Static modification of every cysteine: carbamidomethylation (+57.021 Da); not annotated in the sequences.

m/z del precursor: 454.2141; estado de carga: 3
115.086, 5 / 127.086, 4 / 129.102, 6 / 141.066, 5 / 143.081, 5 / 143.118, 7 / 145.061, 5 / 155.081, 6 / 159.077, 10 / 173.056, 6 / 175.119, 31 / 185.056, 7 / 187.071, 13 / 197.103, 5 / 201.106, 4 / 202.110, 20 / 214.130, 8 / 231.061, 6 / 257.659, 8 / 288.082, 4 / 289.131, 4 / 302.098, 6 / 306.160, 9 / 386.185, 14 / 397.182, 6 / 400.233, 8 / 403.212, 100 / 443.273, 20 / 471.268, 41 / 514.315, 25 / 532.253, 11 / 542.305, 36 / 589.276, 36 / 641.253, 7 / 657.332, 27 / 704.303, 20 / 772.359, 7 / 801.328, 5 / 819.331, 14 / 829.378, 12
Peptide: GRVSAADN[Deamidated]GEPMR
Probability correct: 99%
Modifications: deamidation on N8
Elemental formula: C53H89N19O21S
Monoisotopic mass: 1359.6201 Da
Error: +0.3 ppm
Share of listed intensity explained: 86%
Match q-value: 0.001
Organism: Homo sapiens
Observed mass: 1359.620 Da
Stretches of unproven order: G1-R2, V3-S4
Identified fragments: 175.12 y1 | 306.16 y2 | 403.21 y3 | 202.11 y3²⁺ | 532.25 y4 | 589.28 y5 | 704.30 y6 | 819.33 y7 | 214.13 b2 | 400.23 b4 | 471.27 b5 | 542.31 b6 | 657.33 b7 | 772.36 b8 | 829.38 b9 | 289.13 y2-NH3 | 386.19 y3-NH3 | 801.33 y7-H2O | 197.10 b2-NH3 | 443.27 a5 | 115.09 internal AA-CO | 141.07 internal SA-H2O | 143.08 internal AA | 145.06 internal N[Deamidated]G-CO | 159.08 internal SA | 173.06 internal N[Deamidated]G | 187.07 internal AD | 231.06 internal DN[Deamidated] | 288.08 internal DN[Deamidated]G | 302.10 internal ADN[Deamidated]

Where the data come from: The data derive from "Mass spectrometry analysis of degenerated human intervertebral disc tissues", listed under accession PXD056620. The origin of the sample is Homo sapiens. Degenerated human intervertebral disc tissues from patients undergoing surgery for low back pain were graded histologically as mild or severe degeneration. Label-free proteomics compared protein abundance between the two groups, with matched plasma also analysed. The digest was prepared with trypsin. Note that the data were acquired on Q Exactive HF with HCD fragmentation.